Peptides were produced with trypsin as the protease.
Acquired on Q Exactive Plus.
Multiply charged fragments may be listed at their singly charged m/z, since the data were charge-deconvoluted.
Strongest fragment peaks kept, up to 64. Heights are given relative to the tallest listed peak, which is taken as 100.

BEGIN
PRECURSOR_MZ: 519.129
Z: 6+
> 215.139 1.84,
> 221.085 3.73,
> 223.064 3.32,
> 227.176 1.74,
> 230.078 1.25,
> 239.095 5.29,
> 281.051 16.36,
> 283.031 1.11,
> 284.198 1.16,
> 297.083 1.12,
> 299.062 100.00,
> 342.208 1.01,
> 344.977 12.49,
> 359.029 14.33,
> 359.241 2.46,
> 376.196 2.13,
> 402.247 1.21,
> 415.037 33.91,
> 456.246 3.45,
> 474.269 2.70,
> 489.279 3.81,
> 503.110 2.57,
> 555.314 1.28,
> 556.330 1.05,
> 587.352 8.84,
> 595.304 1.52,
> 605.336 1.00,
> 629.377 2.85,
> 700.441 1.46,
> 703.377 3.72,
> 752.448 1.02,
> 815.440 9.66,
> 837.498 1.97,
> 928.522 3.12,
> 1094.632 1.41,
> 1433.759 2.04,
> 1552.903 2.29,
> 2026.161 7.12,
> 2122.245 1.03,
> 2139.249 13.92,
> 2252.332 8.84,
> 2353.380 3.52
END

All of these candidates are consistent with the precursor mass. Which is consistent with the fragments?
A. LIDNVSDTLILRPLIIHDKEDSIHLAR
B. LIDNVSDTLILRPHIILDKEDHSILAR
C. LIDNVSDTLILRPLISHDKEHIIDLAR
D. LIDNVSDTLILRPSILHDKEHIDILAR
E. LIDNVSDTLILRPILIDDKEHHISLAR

(C)
Number of matched b and y ions: 10 for A, 9 for B, 16 for C, 14 for D and 10 for E.

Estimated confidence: very strong
Assignments:
b2 227.176
b3 342.208
y3 359.241
b4 456.246
y4 474.269
b5 555.314
y5 587.352
y10++ 605.336
y6 700.441
y7 837.498
y9 1094.632
y12 1433.759
y17 2026.161
y18 2139.249
y19 2252.332
y20 2353.380